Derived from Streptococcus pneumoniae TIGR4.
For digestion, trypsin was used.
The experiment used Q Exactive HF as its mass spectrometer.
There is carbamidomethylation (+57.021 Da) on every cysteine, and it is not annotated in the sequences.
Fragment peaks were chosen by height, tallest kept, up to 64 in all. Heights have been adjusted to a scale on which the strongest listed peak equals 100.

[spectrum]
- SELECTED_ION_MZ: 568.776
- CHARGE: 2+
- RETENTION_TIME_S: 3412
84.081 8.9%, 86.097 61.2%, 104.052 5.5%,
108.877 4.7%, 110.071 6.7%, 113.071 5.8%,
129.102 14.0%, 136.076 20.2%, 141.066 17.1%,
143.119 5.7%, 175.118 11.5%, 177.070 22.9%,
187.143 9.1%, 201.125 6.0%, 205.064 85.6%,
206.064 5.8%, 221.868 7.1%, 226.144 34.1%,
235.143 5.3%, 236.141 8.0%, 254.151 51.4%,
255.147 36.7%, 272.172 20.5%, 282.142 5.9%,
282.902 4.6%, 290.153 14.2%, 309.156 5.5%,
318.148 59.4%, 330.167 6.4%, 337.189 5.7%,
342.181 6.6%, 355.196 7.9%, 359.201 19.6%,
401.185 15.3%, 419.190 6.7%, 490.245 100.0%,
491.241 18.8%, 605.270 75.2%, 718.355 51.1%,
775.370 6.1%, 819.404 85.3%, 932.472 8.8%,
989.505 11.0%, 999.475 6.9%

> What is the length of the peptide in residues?
It contains 10 residues.

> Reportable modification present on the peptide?
Yes. What should be reported: oxidation on M1.

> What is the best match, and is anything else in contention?
M(ox)GLTLDMSPR (firm, 99%)

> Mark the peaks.
86.097 immonium L/I
104.052 immonium M
141.066 b2-CH4SO
175.118 y1
177.070 a2
205.064 b2
254.151 b3-CH4SO
255.147 y2-NH3
272.172 y2
290.153 a3
318.148 b3
330.167 int. TLD
342.181 y3-NH3
355.196 b4-CH4SO
359.201 y3
401.185 b4-H2O
419.190 b4
490.245 y4
605.270 y5
718.355 y6
819.404 y7
989.505 y9

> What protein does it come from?
DNA-directed RNA polymerase subunit beta' (rpoC, Q97NQ8), residues 114 to 123.

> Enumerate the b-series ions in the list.
b2, b3 and b4.